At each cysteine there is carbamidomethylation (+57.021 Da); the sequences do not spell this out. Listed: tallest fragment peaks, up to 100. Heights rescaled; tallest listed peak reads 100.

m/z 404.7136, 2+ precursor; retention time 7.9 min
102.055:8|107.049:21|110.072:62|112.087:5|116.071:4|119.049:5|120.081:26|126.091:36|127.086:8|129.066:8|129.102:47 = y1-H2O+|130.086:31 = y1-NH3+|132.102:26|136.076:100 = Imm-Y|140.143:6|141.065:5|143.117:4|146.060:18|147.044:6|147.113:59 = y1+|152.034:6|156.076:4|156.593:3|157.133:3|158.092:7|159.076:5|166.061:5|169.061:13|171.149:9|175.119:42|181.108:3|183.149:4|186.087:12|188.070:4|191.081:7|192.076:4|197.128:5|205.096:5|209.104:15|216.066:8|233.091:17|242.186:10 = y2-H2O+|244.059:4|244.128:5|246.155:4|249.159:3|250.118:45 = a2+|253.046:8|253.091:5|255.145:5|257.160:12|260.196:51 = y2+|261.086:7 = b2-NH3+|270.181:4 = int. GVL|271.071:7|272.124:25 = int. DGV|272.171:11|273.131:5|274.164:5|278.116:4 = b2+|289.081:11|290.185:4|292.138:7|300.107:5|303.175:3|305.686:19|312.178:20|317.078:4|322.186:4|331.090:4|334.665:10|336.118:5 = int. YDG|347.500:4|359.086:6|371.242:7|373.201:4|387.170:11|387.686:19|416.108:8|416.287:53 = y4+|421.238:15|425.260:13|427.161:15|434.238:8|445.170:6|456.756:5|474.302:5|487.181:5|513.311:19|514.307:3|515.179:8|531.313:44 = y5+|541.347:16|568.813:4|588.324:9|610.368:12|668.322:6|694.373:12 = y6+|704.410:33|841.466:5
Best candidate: NYDGVLK (high, 95%)
Modifications: none
Mass error: -0.0 ppm
Share of listed intensity explained: 37%
Backbone bonds with an ion: 5 of 6
Observed mass: 807.413 Da
Order taken from the database: G4-V5

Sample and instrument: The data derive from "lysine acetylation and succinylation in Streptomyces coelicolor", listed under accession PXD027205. Taxon: Streptomyces coelicolor. Mycelium from TSB with 50 mM glucose was lysed in urea buffer with deacetylase inhibitors, TCA-precipitated and trypsin-digested. Acetyl- or succinyl-lysine peptides were enriched with antibody beads and run by nanoLC-MS/MS, data-dependent top 20, on a Q Exactive Orbitrap. Sample conditions: strain: M145; material: mycelium cells; medium: TSB with 50 mM glucose; time: log phase, 2 days. Digest: trypsin. The spectra come from Q Exactive HF-X, and fragmentation was by HCD.